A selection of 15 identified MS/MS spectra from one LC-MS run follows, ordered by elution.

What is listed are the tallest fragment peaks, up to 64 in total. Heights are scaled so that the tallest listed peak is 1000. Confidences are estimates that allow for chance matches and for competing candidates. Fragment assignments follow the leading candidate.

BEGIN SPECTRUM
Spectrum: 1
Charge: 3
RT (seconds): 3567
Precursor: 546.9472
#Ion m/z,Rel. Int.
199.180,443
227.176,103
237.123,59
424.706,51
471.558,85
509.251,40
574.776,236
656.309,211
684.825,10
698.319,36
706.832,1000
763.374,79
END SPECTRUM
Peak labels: 424.706 -> y7^2 | 574.776 -> y10^2 +GKD | 656.309 -> y11^2 +Y | 706.832 -> y12^2 +T | 471.558 -> y12^3 | 763.374 -> y13^2 +I | 509.251 -> y13^3 | 227.176 -> b2 +LI | 698.319 -> y12-17^2 | 199.180 -> a2
ID: LITYGKDRDEAMAR (90%)
Bond coverage: 5 of 13
Neutral mass: 1637.820 Da

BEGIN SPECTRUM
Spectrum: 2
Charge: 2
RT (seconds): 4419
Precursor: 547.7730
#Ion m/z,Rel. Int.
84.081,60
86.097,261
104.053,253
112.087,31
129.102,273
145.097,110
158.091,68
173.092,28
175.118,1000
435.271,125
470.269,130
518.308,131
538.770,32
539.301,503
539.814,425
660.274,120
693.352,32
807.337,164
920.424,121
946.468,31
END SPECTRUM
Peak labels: 175.118 -> y1 +R | 435.271 -> y3 +FL | 693.352 -> y5 +EE | 660.274 -> b5 | 807.337 -> b6 +F | 920.424 -> b7 +L | 158.091 -> y1-17 | 946.468 -> y7-17 | 538.770 -> parent-18^2 | 86.097 -> immonium L/I | 104.053 -> immonium M | 112.087 -> immonium R-17
ID: MNREEFLR (98%)
Bond coverage: 4 of 7
Neutral mass: 1093.531 Da

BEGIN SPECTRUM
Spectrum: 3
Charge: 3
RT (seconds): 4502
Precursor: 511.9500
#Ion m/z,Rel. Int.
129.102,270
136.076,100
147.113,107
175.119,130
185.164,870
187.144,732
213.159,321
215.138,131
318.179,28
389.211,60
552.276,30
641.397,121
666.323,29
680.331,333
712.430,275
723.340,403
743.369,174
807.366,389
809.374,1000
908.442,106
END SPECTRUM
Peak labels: 147.113 -> y1 +K | 318.179 -> y3 +GN | 389.211 -> y4 +A | 552.276 -> y5 +Y | 666.323 -> y7 +GG | 723.340 -> y8 +G | 641.397 -> b7 | 712.430 -> b8 +A | 129.102 -> y1-18 | 136.076 -> immonium Y
ID: KIATVAGAVGGGYAGNK (99%)
Bond coverage: 8 of 16
Neutral mass: 1532.828 Da

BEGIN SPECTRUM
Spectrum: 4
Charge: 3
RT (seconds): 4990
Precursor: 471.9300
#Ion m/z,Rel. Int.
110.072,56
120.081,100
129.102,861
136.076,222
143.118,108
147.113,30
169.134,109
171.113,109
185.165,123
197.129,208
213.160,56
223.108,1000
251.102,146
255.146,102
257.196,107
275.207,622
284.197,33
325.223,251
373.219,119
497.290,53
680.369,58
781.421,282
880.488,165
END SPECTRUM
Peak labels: 147.113 -> y1 +K | 680.369 -> y6 | 781.421 -> y7 +T | 880.488 -> y8 +V | 497.290 -> y9^2 +I | 251.102 -> b2 +SY | 129.102 -> y1-18 | 223.108 -> a2 | 284.197 -> internal-AVI | 136.076 -> immonium Y
ID: SYAVIVTGGKQYK (99%)
Bond coverage: 6 of 12
Neutral mass: 1412.768 Da

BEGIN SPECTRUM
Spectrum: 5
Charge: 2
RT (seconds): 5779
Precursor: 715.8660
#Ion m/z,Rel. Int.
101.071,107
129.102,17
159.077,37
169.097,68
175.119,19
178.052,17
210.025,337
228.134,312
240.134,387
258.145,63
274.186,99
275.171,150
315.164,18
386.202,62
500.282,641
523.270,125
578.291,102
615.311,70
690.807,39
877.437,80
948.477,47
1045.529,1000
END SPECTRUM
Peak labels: 175.119 -> y1 +R | 274.186 -> y2 +V | 500.282 -> y4 +PE | 615.311 -> y5 +D | 877.437 -> y7 +YV | 948.477 -> y8 +A | 1045.529 -> y9 +P | 523.270 -> y9^2 | 159.077 -> b2 +AS | 258.145 -> b3 +V | 386.202 -> b4 +Q | 578.291 -> y10-18^2 | 240.134 -> b3-18 | 169.097 -> internal-PA | 228.134 -> internal-VQ | 315.164 -> internal-SVQ | 101.071 -> immonium Q
ID: ASVQPAYVDPEVR (99%)
Bond coverage: 9 of 12
Neutral mass: 1429.717 Da

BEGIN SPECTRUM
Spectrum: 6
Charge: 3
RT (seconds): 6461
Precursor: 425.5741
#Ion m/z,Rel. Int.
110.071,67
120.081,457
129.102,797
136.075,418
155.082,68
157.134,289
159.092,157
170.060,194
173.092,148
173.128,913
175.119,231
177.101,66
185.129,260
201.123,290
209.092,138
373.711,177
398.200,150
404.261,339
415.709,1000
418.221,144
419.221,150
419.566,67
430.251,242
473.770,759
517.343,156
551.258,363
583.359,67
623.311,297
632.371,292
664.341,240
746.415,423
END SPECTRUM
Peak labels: 404.261 -> y3 +TRK | 517.343 -> y4 +L | 632.371 -> y5 +D | 746.415 -> y6 +N | 373.711 -> y6^2 | 430.251 -> y7^2 +L | 473.770 -> y8^2 +S | 129.102 -> y1-18 | 398.200 -> b4-18 | 419.566 -> parent-18^3
ID: QSISLNDLTRK (99%)
Bond coverage: 6 of 10
Neutral mass: 1273.700 Da

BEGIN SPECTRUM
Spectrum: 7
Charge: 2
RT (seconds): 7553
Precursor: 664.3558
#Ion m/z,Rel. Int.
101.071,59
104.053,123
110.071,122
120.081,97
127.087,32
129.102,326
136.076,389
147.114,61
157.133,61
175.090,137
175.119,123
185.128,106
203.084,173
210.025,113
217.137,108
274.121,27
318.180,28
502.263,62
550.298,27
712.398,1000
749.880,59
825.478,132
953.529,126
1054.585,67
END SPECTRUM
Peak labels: 175.119 -> y1 +R | 502.263 -> y4 +PET | 712.398 -> y6 +PL | 825.478 -> y7 +L | 953.529 -> y9 +GA | 1054.585 -> y10 +T | 203.084 -> b2 +AM | 274.121 -> b3 +A | 175.090 -> a2 | 157.133 -> internal-AL-28 | 185.128 -> internal-AL | 104.053 -> immonium M
ID: AMATGALPLPETR (99%)
Bond coverage: 7 of 12
Neutral mass: 1326.697 Da

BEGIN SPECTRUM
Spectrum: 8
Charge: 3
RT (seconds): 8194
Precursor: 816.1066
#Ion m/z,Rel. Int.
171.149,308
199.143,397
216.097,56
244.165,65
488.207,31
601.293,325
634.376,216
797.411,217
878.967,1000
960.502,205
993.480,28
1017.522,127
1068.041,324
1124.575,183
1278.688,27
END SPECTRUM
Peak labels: 244.165 -> y2 +PK | 634.376 -> y5 +PRH | 878.967 -> y15^2 | 960.502 -> y16^2 +Y | 1017.522 -> y17^2 +N | 1068.041 -> y18^2 +T | 1124.575 -> y19^2 +I | 199.143 -> b2 +VV | 171.149 -> a2 | 216.097 -> internal-TN
ID: VVITNYPEGQVEQLELPRHPK (90%)
Bond coverage: 7 of 20
Neutral mass: 2445.298 Da

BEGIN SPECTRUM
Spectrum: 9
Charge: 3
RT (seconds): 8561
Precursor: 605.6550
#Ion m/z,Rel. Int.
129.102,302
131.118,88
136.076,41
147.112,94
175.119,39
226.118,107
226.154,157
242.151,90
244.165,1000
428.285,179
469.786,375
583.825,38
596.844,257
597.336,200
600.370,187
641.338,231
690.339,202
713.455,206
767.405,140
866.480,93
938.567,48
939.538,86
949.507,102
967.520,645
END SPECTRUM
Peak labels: 147.112 -> y1 +K | 428.285 -> y4 +PIA | 600.370 -> y6 +TA | 713.455 -> y7 +L | 938.567 -> y9 +PQ | 469.786 -> y9^2 | 242.151 -> b2 +LQ | 129.102 -> y1-18
ID: LQASMTMNPQLTAPIAK (90%)
Bond coverage: 6 of 16
Neutral mass: 1813.943 Da

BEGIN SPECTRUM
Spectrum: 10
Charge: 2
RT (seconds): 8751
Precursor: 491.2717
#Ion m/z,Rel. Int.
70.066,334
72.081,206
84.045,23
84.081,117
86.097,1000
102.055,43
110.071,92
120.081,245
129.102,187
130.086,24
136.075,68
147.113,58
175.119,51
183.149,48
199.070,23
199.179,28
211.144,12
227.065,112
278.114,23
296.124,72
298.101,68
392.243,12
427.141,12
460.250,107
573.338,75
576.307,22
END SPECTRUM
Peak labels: 175.119 -> y1 +R | 460.250 -> y4 +ADV | 573.338 -> y5 +L | 392.243 -> y7^2 +PL | 199.070 -> b2 +[-17.0265]-QS | 296.124 -> b3 +P | 278.114 -> b3-18 | 576.307 -> b6-17 | 84.045 -> a1 | 183.149 -> internal-PL-28 | 211.144 -> internal-PL | 70.066 -> immonium P | 72.081 -> immonium V | 86.097 -> immonium L/I
ID: [-17.0265]-QSPLLADVR (99%)
Bond coverage: 5 of 8
Neutral mass: 980.529 Da

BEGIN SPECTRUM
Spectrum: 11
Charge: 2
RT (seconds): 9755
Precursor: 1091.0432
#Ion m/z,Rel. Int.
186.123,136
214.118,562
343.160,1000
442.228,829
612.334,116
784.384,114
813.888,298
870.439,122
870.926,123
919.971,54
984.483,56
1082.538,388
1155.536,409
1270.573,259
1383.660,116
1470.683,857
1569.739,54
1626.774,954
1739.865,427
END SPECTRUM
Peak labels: 784.384 -> y6 | 1155.536 -> y9 +SHF | 1270.573 -> y10 +D | 1383.660 -> y11 +I | 1470.683 -> y12 +S | 1569.739 -> y13 +V | 1626.774 -> y14 +G | 813.888 -> y14^2 | 1739.865 -> y15 +I | 870.439 -> y15^2 | 919.971 -> y16^2 +V | 984.483 -> y17^2 +E | 214.118 -> b2 +NV | 343.160 -> b3 +E | 442.228 -> b4 +V | 612.334 -> b6 +IG | 186.123 -> a2 | 1082.538 -> parent-17^2
ID: NVEVIGVSIDSHFTHNAWR (99%)
Bond coverage: 10 of 18
Neutral mass: 2180.072 Da

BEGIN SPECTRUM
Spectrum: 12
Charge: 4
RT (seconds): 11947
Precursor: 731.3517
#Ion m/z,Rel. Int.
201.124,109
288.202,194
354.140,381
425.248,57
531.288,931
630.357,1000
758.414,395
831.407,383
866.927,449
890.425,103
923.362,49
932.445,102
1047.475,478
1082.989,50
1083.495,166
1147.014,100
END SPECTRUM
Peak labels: 288.202 -> y2 +LR | 531.288 -> y4 +NE | 630.357 -> y5 +V | 758.414 -> y6 +Q | 354.140 -> b3 +SEH | 923.362 -> b8 | 831.407 -> b15^2 | 866.927 -> b16^2 +A | 932.445 -> b17^2 +M | 1047.475 -> b19^2 +DD | 1082.989 -> b20^2 +A | 1147.014 -> b21^2 +Q
ID: SEHPELDDAGLDRLLAMDDAQVNELR (90%)
Bond coverage: 10 of 25
Neutral mass: 2921.378 Da

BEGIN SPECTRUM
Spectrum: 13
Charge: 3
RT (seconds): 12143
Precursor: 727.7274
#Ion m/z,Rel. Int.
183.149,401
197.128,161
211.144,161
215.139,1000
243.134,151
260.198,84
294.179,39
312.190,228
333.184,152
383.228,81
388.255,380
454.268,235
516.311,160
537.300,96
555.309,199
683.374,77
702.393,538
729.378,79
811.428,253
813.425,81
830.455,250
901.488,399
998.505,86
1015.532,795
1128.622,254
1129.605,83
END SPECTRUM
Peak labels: 260.198 -> y2 +LK | 388.255 -> y4 +GA | 516.311 -> y5 +Q | 702.393 -> y6 +W | 830.455 -> y7 +Q | 901.488 -> y8 +A | 1015.532 -> y9 +N | 1128.622 -> y10 +L | 243.134 -> b2 +EI | 813.425 -> y7-17 | 998.505 -> y9-17 | 215.139 -> a2 | 312.190 -> a3 | 183.149 -> internal-IP-28 | 211.144 -> internal-IP | 383.228 -> internal-PITA | 454.268 -> internal-PITAA
ID: EIPITAATQQLNAQWQGALK (90%)
Bond coverage: 9 of 19
Neutral mass: 2180.160 Da

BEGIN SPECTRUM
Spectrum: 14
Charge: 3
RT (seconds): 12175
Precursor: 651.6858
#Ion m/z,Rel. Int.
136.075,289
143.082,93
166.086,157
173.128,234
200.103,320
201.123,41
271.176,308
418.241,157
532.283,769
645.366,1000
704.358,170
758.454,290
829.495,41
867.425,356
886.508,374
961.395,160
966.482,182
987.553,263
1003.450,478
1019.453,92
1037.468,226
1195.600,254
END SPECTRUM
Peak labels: 418.241 -> y4 | 532.283 -> y5 +N | 645.366 -> y6 +I | 758.454 -> y7 +I | 829.495 -> y8 +A | 886.508 -> y9 +G | 987.553 -> y10 +T | 704.358 -> b6 | 867.425 -> b7 +Y | 966.482 -> b8 +V | 1195.600 -> b11 +TGA | 143.082 -> internal-AA | 173.128 -> internal-VT-28 | 201.123 -> internal-VT | 136.075 -> immonium Y
ID: KLADEFYVTGAIINAATR (99%)
Bond coverage: 9 of 17
Neutral mass: 1952.036 Da

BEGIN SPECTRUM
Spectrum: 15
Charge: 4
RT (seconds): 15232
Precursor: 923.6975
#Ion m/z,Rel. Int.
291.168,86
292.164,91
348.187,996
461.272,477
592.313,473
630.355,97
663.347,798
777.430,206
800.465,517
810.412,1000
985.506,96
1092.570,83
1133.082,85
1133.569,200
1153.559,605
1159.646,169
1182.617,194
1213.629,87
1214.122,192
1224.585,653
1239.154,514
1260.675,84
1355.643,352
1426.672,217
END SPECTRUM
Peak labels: 291.168 -> y3 +SGK | 348.187 -> y4 +G | 461.272 -> y5 +I | 592.313 -> y6 +M | 663.347 -> y7 +A | 810.412 -> y8 +F | 1153.559 -> y11 +DDL | 1224.585 -> y12 +A | 1355.643 -> y13 +M | 1426.672 -> y14 +A | 777.430 -> b7 | 1159.646 -> b11 | 1260.675 -> b12 +T | 1133.569 -> b21^2
ID: GSLYVTRPTLATYANNAENTQAMADDLFAMIGSGK (90%)
Bond coverage: 13 of 34
Neutral mass: 3690.761 Da

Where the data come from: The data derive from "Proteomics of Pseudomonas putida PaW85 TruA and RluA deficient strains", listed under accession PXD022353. The sample is from Pseudomonas putida KT2440. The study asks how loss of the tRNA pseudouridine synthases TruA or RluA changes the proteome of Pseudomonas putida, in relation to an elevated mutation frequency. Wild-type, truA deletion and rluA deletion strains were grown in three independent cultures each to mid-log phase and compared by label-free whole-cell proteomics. Sample details: strain: PaW85 (KT2440 isogenic); material: whole cells; genotype: wild type; medium: M9 glucose + casamino acids; time: mid-log phase. Digested with trypsin. Acquired on LTQ Orbitrap XL.